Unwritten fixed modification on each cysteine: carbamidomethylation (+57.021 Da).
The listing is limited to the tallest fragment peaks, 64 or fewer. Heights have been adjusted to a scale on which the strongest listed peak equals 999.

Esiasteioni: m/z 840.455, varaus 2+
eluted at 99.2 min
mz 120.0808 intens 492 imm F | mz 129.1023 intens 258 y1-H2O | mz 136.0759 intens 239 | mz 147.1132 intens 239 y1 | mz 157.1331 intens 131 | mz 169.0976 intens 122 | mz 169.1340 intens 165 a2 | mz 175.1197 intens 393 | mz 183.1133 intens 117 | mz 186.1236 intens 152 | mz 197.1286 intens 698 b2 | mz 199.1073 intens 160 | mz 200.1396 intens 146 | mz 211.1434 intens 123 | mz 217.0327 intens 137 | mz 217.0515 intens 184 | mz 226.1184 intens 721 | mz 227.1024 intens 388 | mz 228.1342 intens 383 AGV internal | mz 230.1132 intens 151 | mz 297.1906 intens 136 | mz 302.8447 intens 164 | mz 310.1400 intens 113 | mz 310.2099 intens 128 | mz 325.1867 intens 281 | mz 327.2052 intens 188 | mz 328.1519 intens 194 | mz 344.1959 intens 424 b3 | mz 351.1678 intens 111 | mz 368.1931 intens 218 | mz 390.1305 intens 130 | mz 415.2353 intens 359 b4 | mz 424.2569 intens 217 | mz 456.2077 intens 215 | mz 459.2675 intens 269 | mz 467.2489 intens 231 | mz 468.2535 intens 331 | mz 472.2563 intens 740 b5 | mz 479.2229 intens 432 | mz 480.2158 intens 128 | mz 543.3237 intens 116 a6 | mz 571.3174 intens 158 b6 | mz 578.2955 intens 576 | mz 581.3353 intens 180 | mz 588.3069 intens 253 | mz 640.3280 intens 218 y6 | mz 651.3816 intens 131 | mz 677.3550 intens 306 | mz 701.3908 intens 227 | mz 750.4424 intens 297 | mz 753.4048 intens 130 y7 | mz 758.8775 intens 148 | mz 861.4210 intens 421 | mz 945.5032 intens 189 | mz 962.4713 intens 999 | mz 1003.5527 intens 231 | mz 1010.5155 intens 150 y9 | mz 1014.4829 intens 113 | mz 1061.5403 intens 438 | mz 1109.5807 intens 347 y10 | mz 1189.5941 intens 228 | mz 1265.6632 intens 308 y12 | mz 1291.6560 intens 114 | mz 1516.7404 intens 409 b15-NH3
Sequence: [Delta:H(2)C(2)]-LGFAGVVQEISFGTTK
Est. probability: 90%
Mods: an acetaldehyde adduct on the N-terminus
Matched intensity: 33%
From protein: T-complex protein 1 subunit epsilon (Cct5, P80316)
Taxon: Mus musculus
Measured neutral mass: 1678.895 Da

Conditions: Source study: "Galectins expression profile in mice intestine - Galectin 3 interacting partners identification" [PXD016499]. organism=Mus musculus. Experimental condition: strain: C57BL/6; material: jejunum enterocytes. Cleavage enzyme: trypsin. MS/MS fragmentation: HCD.